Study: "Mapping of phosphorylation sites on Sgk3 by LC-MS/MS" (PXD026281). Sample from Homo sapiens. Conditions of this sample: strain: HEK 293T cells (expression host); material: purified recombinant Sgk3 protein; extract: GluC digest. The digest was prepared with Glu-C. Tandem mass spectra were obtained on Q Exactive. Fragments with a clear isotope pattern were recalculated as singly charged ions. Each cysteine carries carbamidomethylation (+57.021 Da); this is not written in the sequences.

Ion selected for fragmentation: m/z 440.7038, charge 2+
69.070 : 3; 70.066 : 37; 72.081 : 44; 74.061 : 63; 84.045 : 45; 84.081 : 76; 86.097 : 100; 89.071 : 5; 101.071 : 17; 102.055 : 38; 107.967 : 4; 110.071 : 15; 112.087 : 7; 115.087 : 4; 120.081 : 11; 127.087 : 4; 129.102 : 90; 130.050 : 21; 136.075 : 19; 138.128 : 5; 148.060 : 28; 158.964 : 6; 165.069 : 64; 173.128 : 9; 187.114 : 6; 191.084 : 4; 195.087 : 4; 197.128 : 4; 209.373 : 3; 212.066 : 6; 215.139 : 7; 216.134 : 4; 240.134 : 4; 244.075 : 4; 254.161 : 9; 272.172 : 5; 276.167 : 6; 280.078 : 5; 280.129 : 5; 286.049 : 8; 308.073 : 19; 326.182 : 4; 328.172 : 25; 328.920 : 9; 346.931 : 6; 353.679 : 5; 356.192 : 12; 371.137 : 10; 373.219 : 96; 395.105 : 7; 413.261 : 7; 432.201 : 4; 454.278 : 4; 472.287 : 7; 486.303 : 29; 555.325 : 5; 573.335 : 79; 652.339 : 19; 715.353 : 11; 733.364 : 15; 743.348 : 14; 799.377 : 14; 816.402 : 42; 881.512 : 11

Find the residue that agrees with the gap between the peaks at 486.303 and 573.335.
A gap of 87.032 fits serine (S), residue mass 87.032.

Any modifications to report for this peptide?
Yes, it has oxidation on M1.

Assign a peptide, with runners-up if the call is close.
M[+15.9949]CSLPRT
P(correct): 0.99

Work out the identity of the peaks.
70.066 P immonium | 74.061 T immonium | 86.097 L/I immonium | 102.055 y1-18 | 112.087 R-17 immonium | 244.075 b2-64 | 276.167 y2 | 280.078 a2 | 308.073 b2 | 356.192 y3-17 | 373.219 y3 | 395.105 b3 | 454.278 int(SLPR) | 486.303 y4 | 555.325 y5-18 | 573.335 y5 | 715.353 y6-18 | 733.364 y6